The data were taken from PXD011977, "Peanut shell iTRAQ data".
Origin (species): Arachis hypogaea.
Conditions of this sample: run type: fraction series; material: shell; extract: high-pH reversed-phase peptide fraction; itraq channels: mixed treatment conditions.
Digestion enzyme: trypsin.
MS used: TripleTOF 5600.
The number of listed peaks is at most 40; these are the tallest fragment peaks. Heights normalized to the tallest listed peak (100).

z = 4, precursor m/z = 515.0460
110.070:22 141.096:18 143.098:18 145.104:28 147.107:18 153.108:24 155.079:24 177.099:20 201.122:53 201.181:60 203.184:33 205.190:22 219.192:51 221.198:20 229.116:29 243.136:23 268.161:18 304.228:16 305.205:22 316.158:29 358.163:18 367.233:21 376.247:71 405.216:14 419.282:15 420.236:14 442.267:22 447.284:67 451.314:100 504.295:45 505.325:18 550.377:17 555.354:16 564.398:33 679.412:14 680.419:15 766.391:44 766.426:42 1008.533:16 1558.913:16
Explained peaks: 451.31 -> y1 +K[iTRAQ8plex], 564.40 -> y2 +L, 376.25 -> b1 +[iTRAQ8plex]-A, 447.28 -> b2 +A, 766.39 -> b5 +GFD, 1008.53 -> b7 +LE
Possible identities:
* [iTRAQ8plex]-AAGFDLEVATVDLK[iTRAQ8plex]: strong, 90%
Modifications: an iTRAQ 8-plex tag on the N-terminus and an iTRAQ 8-plex tag on K14
Molecular formula: C79[13C]14H153N21[15N]2O28
Calculated mass: 2056.1666 Da
Error: -5.7 ppm
Explained intensity: 28%
Precursor neutral mass: 2056.155 Da
Residues whose order the peaks leave open: G3-D5, L6-E7, V8-D12